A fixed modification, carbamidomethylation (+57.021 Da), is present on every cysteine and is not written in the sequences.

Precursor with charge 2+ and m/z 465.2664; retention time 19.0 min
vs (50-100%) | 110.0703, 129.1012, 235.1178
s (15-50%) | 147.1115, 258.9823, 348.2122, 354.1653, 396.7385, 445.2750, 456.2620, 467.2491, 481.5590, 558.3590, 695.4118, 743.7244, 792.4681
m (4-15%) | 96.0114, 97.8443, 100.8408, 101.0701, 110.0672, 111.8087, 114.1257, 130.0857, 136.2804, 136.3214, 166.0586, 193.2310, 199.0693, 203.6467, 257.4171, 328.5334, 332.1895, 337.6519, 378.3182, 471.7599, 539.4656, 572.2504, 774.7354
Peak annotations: 147.11 [y1]; 332.19 [y3]; 445.28 [y4]; 558.36 [y5]; 695.41 [y6]; 348.21 [y6++]; 792.47 [y7]; 396.74 [y7++]; 235.12 [b2]; 129.10 [y1-H2O]; 130.09 [y1-NH3]; 354.17 [b3-H2O]; 467.25 [b4-H2O]; 456.26 [precursor-H2O++]; 101.07 [imm Q]; 110.07 [imm H]
Candidate: HPHILGQK - secure
Mods: none; Formula: C42H68N14O10; Calculated mass: 928.5243 Da; Mass error: -6.5 ppm; Bond coverage: 6 of 7; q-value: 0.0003; Source protein: histidine kinase (Fjoh_3360, A5FEJ6); Residues: 79-86; Organism: Flavobacterium johnsoniae; Observed mass: 928.518 Da; Order not fixed by the main ion series: G6-Q7

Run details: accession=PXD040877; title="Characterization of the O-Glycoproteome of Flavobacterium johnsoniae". The sample analysed here came from Flavobacterium johnsoniae UW101. Experimental condition: strain: UW101; material: soluble fraction; extract: SDS-PAGE gel bands, trypsin digest. The proteins underwent trypsin digestion. Instrument: Orbitrap Fusion Lumos.